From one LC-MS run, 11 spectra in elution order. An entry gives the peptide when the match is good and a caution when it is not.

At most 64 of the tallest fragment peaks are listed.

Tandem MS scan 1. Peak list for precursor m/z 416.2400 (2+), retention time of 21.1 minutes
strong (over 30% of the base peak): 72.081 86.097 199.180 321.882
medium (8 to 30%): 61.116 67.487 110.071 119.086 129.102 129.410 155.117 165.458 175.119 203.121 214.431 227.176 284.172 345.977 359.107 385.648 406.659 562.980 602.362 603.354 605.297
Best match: none found

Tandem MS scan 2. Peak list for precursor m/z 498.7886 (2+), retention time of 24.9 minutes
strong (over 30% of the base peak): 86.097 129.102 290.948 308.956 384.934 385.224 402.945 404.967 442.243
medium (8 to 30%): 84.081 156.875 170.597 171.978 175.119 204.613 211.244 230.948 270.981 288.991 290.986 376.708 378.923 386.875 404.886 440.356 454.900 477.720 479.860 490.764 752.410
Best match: unidentified

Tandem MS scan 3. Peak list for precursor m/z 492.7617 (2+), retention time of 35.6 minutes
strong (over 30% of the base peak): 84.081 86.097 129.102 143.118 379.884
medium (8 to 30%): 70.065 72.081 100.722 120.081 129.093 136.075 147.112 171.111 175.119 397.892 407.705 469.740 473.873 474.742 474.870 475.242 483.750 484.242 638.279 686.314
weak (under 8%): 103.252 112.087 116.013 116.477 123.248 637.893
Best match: not identified

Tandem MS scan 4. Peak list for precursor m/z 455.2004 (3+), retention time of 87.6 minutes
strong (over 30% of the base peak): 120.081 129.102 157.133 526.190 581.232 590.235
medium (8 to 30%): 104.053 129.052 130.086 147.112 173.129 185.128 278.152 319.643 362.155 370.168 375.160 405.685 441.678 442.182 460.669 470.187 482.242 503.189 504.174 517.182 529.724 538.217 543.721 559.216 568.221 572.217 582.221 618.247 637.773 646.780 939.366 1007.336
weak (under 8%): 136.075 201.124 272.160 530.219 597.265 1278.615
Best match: not identified

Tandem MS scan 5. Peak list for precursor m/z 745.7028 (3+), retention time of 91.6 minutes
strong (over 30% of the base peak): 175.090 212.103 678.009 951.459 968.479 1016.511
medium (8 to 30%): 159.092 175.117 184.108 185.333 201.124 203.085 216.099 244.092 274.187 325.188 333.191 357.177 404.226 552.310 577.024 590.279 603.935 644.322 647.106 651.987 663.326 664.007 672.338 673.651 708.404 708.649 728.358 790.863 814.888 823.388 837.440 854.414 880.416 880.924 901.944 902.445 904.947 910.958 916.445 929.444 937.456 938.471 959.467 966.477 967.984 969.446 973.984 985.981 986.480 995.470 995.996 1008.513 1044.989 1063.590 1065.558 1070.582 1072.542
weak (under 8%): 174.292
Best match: no confident match

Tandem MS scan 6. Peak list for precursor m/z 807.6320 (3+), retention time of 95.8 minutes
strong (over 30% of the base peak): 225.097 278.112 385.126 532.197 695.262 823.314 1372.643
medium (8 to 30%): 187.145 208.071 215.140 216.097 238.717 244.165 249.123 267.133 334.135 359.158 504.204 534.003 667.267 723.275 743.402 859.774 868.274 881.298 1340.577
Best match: not identified

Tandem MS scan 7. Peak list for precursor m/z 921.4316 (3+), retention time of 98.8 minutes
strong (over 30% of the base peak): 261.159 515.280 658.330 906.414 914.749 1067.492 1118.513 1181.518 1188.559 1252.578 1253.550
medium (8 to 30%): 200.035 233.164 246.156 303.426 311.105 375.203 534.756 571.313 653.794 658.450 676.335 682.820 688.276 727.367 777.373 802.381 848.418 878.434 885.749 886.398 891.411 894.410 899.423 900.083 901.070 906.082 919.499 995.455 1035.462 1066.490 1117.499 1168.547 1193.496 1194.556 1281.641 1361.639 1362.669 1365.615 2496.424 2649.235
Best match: no confident match

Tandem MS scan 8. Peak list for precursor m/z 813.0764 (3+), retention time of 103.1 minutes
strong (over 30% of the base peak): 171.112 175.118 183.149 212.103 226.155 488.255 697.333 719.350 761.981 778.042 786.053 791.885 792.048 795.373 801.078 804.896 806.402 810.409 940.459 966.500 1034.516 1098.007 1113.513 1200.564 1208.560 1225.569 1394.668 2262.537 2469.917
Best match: unidentified

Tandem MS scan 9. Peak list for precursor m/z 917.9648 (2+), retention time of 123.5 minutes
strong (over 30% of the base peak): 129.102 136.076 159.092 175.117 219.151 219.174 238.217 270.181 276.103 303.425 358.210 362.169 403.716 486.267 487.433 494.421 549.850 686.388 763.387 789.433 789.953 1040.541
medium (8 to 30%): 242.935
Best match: unassigned

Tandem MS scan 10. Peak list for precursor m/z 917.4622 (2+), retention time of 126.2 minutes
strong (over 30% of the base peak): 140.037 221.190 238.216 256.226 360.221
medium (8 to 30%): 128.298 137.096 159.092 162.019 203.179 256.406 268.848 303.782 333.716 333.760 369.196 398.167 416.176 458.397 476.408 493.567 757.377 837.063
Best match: no peptide assigned

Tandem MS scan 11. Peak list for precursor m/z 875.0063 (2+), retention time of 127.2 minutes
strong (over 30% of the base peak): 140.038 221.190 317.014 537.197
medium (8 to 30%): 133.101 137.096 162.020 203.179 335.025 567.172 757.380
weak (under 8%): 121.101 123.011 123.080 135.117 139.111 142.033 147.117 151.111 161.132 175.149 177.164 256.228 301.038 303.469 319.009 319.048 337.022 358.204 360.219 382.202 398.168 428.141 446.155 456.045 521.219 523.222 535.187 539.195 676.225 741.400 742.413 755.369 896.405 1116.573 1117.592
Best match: not identified

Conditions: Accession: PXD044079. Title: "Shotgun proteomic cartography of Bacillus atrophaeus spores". The sample comes from Bacillus atrophaeus ATCC 9372. Sample conditions: strain: ATCC 9372; material: spores; extract: SDS-PAGE single band, trypsin digest. Proteolysis was carried out with trypsin. Mass spectrometer: Q Exactive HF.